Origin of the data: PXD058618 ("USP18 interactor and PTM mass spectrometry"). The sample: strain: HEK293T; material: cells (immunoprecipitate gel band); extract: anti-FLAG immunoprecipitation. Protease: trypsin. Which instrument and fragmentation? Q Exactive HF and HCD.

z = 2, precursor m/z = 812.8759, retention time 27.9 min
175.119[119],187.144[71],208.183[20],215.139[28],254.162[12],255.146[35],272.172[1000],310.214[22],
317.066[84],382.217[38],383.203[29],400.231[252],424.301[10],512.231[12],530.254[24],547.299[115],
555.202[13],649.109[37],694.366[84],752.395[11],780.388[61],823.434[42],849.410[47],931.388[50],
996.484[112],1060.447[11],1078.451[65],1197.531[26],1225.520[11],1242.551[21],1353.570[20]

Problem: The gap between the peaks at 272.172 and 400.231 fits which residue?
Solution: The difference is 128.059, which corresponds to glutamine (Q), residue mass 128.059.

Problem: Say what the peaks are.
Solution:
- y1, 175.119
- y2, 272.172
- y3, 400.231
- y4, 547.299
- y5, 694.366
- b2, 215.139
- b7, 780.388
- b8, 931.388
- b9, 1078.451
- b10, 1225.520
- b11, 1353.570
- y2-H2O, 254.162
- y2-NH3, 255.146
- y3-H2O, 382.217
- y3-NH3, 383.203
- b5-H2O, 512.231
- b9-H2O, 1060.447
- a2, 187.144
- a7, 752.395
- a10, 1197.531

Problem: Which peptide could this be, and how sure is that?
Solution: TLEDALHC[+47.9847]FFQPR - 0.90

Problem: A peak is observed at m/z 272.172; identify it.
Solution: At m/z 272.172 the ion is y2, which denotes the last 2 residues (PR), charge 1+.

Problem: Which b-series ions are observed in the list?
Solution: b2, b7, b8, b9, b10 and b11.

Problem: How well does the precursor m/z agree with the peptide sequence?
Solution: Error +1.3 ppm vs. calculated m/z 812.8748.